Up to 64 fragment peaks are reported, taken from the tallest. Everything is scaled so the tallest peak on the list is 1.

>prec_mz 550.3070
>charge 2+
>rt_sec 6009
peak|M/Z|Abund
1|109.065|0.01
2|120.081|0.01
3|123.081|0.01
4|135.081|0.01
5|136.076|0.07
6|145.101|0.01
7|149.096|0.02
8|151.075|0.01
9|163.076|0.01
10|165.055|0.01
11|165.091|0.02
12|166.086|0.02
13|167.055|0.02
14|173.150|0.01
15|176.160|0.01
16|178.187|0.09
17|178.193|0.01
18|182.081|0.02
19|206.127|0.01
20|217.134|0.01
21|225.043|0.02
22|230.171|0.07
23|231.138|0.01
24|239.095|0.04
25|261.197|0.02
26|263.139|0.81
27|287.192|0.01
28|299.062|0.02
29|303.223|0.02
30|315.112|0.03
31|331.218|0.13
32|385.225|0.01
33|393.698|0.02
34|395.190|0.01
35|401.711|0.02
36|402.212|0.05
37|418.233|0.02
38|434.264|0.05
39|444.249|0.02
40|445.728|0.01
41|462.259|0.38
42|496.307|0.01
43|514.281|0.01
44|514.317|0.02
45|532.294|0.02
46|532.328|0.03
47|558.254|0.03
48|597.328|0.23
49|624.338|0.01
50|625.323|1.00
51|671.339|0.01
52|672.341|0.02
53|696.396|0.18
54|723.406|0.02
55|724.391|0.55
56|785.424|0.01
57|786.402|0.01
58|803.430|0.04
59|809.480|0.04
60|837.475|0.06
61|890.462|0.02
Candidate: (tmt)-TMYVLPF
How sure: likely
Not ruled out: (tmt)-TMYVIPF (unlikely)
I/L variants: identical fragment masses.
Neutral mass: 1098.599 Da
Fragment annotation under the best match:
imm. F	120.081
imm. Y	136.076
y1	166.086
whole tag	230.171
y2	263.139
a1	303.223
b1	331.218
a2	434.264
b2-H2O	444.249
b2	462.259
a3	597.328
b3	625.323
a4	696.396
b4	724.391
a5	809.480
b5	837.475

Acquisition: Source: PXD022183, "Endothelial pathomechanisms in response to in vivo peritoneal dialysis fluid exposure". Material from Homo sapiens was analysed. Digestion enzyme: trypsin. Peptides were fragmented with HCD and the spectra were recorded on Q Exactive.